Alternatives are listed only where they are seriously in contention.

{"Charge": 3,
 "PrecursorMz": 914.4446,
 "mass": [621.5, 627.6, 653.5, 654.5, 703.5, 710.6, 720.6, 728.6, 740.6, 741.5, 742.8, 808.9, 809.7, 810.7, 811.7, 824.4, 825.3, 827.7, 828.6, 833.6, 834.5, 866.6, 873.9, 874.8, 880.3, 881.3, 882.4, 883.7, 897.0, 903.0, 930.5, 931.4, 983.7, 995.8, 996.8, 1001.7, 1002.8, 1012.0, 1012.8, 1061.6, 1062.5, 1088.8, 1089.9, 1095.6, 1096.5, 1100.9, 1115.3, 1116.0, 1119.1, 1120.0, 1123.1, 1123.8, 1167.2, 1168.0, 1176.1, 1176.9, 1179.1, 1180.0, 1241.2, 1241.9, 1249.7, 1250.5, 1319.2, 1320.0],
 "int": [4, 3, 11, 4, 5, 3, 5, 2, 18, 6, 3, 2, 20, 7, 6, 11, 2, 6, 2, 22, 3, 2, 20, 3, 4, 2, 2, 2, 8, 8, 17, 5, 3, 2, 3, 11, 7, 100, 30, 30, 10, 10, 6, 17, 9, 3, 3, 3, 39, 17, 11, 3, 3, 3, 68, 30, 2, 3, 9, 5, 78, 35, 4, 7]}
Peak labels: 824.4 y13²⁺, 930.5 y15²⁺ +IV, 1012.0 y16²⁺ +Y, 1095.6 b9, 873.9 b14²⁺ or y14²⁺, 1096.5 b9 isotope
Top hit: DEFNDVYIVYELMDTDLHQIIR - 0.90
Mods: none
Explained intensity: 22%
Backbone bonds with an ion: 3 of 21
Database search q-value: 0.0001
Species: Selaginella moellendorffii
Measured neutral mass: 2740.312 Da
Residues whose order the peaks leave open: D1-V6, I8-V9, Y10-R22

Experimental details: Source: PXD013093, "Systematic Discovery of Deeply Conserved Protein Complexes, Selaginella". The sample was obtained from Selaginella moellendorffii. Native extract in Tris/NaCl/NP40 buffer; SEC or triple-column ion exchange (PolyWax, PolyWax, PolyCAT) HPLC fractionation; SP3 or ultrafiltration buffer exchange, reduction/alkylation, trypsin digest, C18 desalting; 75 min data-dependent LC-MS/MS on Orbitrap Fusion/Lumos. The sample: run type: fraction series; material: green tissue; extract: native protein extract, size exclusion chromatography; fraction: SEC fraction 26. Proteins were digested with trypsin. Mass spectrometer used: Orbitrap Fusion Lumos. Fragment m/z values are accurate only to about 0.5.